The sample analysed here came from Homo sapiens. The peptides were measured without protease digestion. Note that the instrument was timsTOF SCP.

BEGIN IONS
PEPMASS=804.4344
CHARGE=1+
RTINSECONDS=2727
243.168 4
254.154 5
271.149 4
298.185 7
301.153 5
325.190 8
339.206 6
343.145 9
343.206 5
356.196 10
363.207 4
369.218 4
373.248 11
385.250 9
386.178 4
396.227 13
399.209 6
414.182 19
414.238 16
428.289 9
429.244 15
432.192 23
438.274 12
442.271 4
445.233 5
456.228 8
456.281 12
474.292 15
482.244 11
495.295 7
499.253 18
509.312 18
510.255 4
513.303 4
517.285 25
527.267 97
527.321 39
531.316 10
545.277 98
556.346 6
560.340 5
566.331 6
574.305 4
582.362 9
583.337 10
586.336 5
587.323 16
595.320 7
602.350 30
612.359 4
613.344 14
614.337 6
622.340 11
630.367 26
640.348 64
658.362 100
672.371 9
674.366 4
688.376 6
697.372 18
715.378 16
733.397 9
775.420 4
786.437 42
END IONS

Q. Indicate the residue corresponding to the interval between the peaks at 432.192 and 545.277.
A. Measured gap 113.085 versus residue mass 113.084: a match to leucine or isoleucine (L/I).

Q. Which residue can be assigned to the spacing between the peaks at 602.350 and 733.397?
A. The separation is 131.047, consistent with methionine (M) at residue mass 131.040.

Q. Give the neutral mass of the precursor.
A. The neutral mass is 803.427 Da, from (m/z − 1.00728) × 1.

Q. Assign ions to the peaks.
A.
373.248  y4
385.250  GTLL internal
414.182  b5-H2O
432.192  b5
456.281  y5-H2O
474.292  y5
513.303  y6-H2O
517.285  a6
527.267  b6-H2O
531.316  y6
545.277  b6
602.350  y7
630.367  a7
640.348  b7-H2O
658.362  b7
697.372  b8-H2O
715.378  b8
733.397  y8
786.437  p-H2O

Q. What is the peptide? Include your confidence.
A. AMAGTLLGA
ID confidence: near certain
Alternatives: none